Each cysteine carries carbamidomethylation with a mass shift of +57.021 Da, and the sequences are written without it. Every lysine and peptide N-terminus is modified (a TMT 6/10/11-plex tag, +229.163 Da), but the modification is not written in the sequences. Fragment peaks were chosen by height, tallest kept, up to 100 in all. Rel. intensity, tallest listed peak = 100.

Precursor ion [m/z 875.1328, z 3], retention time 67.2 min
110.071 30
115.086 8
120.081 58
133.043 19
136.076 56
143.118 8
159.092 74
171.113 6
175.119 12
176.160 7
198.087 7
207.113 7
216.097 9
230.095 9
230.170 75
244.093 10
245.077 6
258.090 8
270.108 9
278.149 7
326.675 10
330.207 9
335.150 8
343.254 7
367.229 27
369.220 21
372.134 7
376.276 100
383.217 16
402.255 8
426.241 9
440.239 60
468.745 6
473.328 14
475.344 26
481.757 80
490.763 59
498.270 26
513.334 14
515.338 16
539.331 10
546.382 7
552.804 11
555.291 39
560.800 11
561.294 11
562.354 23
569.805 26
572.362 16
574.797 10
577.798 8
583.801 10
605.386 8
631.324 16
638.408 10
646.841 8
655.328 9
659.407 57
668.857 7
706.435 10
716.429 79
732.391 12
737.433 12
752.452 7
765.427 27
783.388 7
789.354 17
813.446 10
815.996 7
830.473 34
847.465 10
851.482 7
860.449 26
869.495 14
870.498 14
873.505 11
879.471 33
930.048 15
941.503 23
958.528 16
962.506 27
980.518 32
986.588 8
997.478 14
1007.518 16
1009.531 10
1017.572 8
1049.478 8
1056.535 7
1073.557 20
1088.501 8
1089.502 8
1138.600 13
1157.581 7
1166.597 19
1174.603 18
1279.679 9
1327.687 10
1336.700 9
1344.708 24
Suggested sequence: HMGPLNTWIGLTDQNGPWK - 0.99
Mods: only the fixed ones; Cleavages seen: 18 of 18; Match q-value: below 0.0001; Stretches of unproven order: none
Fragment matches:
* 110.07 = Imm-H
* 143.12 = int IG-CO
* 159.09 = Imm-W
* 171.11 = int IG
* 198.09 = int NT-H2O
* 216.10 = int NT
* 230.17 = intact tag
* 244.09 = int DQ
* 278.15 = b3 2+
* 326.68 = b4 2+
* 330.21 = y3 2+
* 367.23 = b1
* 376.28 = y1
* 383.22 = b5 2+
* 440.24 = b6 2+
* 481.76 = b7-H2O 2+
* 490.76 = b7 2+
* 498.27 = b2
* 555.29 = b3
* 562.35 = y2
* 574.80 = b8-H2O 2+
* 583.80 = b8 2+
* 659.41 = y3
* 668.86 = b10 2+
* 716.43 = y4
* 737.43 = a5
* 765.43 = b5
* 813.45 = y5-NH3
* 830.47 = y5
* 879.47 = b6
* 941.50 = y6-NH3
* 958.53 = y6
* 962.51 = b7-H2O
* 980.52 = b7
* 1056.54 = y7-NH3
* 1073.56 = y7
* 1138.60 = a8
* 1157.58 = y8-NH3
* 1166.60 = b8
* 1174.60 = y8
* 1279.68 = b9
* 1327.69 = y10-NH3
* 1336.70 = b10
* 1344.71 = y10

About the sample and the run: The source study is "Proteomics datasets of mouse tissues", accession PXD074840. Species sampled: Mus musculus. Proteins were cut into peptides with trypsin. The mass spectrometer used was Orbitrap Exploris 240, with HCD as the fragmentation method.